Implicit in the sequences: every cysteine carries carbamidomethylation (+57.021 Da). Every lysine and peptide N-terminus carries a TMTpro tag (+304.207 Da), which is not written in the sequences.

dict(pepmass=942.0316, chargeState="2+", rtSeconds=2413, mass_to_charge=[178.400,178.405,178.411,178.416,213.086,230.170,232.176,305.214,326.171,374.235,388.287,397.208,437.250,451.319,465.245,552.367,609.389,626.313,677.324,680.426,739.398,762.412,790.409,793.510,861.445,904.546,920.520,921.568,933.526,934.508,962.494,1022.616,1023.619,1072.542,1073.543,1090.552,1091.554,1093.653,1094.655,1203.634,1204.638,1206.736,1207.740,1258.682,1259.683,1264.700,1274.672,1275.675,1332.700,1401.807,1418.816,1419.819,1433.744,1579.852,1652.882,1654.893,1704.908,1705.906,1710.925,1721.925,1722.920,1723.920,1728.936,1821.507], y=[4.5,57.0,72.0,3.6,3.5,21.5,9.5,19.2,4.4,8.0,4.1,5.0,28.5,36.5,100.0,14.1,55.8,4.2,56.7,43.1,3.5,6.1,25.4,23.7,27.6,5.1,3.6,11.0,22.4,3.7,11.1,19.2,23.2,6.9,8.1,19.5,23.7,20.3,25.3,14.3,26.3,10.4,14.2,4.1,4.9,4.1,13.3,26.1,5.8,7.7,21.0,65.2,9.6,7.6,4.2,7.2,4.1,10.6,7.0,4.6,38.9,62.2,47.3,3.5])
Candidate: CPDIATQLAGTK (prob. 99%)
PTMs: only the fixed ones | Elemental formula: C69[13C]14H141N17[15N]4O25S | Theoretical neutral mass: 1882.0479 Da | Precursor error: +0.4 ppm | Share of listed intensity explained: 55% | Bonds covered: 10 of 11 | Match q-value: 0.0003 | Source protein: Glutathione synthetase (GSS, P48637) | Protein positions: 294-305 | Protein's organism: Homo sapiens
Fragment assignments:
| m/z | ion |
|---|---|
| 451.319 | y1 |
| 552.367 | y2 |
| 609.389 | y3 |
| 680.426 | y4 |
| 793.510 | y5 |
| 921.568 | y6 |
| 1022.616 | y7 |
| 1093.653 | y8 |
| 1206.736 | y9 |
| 1418.816 | y11 |
| 465.245 | b1 |
| 677.324 | b3 |
| 790.409 | b4 |
| 861.445 | b5 |
| 962.494 | b6 |
| 1090.552 | b7 |
| 1203.634 | b8 |
| 1274.672 | b9 |
| 904.546 | y6-NH3 |
| 1072.542 | b7-H2O |
| 437.250 | a1 |
| 762.412 | a4 |
| 213.086 | int. PD |
| 326.171 | int. PDI |
| 397.208 | int. PDIA |
| 626.313 | int. PDIATQ |
| 305.214 | intact tag |
| 1023.619 | y7 iso1 |
| 1073.543 | b7-H2O iso1 |
| 1091.554 | b7 iso1 |
| 1094.655 | y8 iso1 |
| 1207.740 | y9 iso1 |

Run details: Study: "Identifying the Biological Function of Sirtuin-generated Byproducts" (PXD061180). Sample species: Homo sapiens. The sample: strain: HCT116; material: cell lysate; extract: soluble fraction after 48-58 °C heat gradient; multiplexed treatments: water control, O-acetyl-ADP-ribose, ADP-ribose, nicotinamide, NAD, AMP (1 mM each). The protein sample was treated with trypsin for digestion. Setup: Orbitrap Fusion Lumos, HCD.